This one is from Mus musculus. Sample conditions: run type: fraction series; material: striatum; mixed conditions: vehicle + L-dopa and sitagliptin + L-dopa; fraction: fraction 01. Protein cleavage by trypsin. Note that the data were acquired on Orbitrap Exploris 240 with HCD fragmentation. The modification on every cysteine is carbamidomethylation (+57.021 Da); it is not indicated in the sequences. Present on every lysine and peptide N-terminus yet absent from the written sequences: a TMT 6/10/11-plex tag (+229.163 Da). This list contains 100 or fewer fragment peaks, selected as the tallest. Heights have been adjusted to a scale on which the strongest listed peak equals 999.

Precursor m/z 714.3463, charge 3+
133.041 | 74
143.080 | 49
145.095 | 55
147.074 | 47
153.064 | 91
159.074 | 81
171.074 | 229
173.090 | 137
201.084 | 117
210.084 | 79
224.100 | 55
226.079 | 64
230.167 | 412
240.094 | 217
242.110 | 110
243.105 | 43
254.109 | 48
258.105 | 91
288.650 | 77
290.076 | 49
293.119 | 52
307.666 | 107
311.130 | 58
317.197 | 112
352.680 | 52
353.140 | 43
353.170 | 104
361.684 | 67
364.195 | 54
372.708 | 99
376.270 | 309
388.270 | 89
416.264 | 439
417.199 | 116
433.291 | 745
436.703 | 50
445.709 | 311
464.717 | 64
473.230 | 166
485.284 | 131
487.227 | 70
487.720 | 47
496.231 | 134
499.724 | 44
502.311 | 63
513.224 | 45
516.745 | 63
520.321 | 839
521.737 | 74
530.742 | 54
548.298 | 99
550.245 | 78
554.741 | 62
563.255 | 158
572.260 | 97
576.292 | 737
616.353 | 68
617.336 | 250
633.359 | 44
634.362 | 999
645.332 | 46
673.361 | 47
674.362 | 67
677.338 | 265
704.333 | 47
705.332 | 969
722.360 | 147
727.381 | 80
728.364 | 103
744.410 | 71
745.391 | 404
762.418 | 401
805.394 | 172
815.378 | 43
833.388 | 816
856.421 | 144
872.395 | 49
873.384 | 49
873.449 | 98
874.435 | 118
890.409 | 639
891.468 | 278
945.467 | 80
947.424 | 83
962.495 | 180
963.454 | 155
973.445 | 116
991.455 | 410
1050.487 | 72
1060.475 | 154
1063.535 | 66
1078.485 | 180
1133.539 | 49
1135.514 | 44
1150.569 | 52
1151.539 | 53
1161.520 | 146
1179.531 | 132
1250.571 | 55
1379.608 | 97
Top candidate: SVCEQGTSTAEQNSGK - 99%
PTMs: only the fixed ones; Matched intensity: 75%; Bonds covered: 15 of 15; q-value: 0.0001; Observed mass: 2140.017 Da
Marked peaks: 376.270 -> y1, 433.291 -> y2, 520.321 -> y3, 634.362 -> y4, 762.418 -> y5, 891.468 -> y6, 962.495 -> y7, 1063.535 -> y8, 1150.569 -> y9, 317.197 -> b1, 416.264 -> b2, 576.292 -> b3, 705.332 -> b4, 833.388 -> b5, 890.409 -> b6, 991.455 -> b7, 1078.485 -> b8, 1179.531 -> b9, 1250.571 -> b10, 1379.608 -> b11, 502.311 -> y3-H2O, 616.353 -> y4-H2O, 617.336 -> y4-NH3, 744.410 -> y5-H2O, 745.391 -> y5-NH3, 372.708 -> y5-H2O(2+), 873.449 -> y6-H2O, 874.435 -> y6-NH3, 945.467 -> y7-NH3, 1133.539 -> y9-NH3, 815.378 -> b5-H2O, 872.395 -> b6-H2O, 873.384 -> b6-NH3, 973.445 -> b7-H2O, 1060.475 -> b8-H2O, 1161.520 -> b9-H2O, 388.270 -> a2, 548.298 -> a3, 677.338 -> a4, 805.394 -> a5, 1050.487 -> a8, 1151.539 -> a9, 145.095 -> TA-CO internal, 159.074 -> GT internal, 173.090 -> TA internal, 201.084 -> AE internal, 240.094 -> EQ-H2O internal, 243.105 -> QN internal, 258.105 -> EQ internal, 290.076 -> CE internal, 133.041 -> imm. C(cam), 230.167 -> tag ion